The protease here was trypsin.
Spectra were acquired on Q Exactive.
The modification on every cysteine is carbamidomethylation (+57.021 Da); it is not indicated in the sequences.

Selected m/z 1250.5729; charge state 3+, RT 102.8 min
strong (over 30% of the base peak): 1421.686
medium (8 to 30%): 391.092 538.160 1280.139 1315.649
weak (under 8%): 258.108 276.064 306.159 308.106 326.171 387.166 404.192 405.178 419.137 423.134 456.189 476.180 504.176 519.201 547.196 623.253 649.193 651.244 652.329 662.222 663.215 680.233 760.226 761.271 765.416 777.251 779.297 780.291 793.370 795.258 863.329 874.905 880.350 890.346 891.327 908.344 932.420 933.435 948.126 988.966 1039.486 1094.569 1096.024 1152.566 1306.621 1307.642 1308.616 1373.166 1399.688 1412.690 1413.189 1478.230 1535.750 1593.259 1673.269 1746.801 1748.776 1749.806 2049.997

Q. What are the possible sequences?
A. EQFCDDIPDAGPTIITLDAQQDELRDMNLEMR
Posterior probability: 99%

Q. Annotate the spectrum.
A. b2 (258.108); int. CD (276.064); y2 (306.159); int. FC (308.106); int. DIP (326.171); b3-H2O (387.166); int. CDD (391.092); b3 (405.178); int. FCD (423.134); int. CDDI (504.176); int. FCDD (538.160); b4-H2O (547.196); b5-H2O (662.222); b5-NH3 (663.215); b5 (680.233); b6-H2O (777.251); y6 (793.370); b6 (795.258); y14(2+) (874.905); a7 (880.350); b7-H2O (890.346); b7-NH3 (891.327); b7 (908.344); y15(2+) (932.420); y16(2+) (988.966); y17(2+) (1039.486); y18(2+) (1096.024); y19(2+) (1152.566); y22(2+) (1280.139); y10 (1306.621); y23(2+) (1315.649); y24(2+) (1373.166); y25-H2O(2+) (1412.690); y25-NH3(2+) (1413.189); y26(2+) (1478.230); y27(2+) (1535.750); y28(2+) (1593.259); y29(2+) (1673.269); y30(2+) (1746.801)

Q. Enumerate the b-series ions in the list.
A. b2, b3, b5, b6 and b7.

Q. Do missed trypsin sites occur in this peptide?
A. 1 left uncut: after R25.

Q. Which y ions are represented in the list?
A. y2, y6, y10, y14, y15, y16, y17, y18, y19, y22, y23, y24, y26, y27, y28, y29 and y30.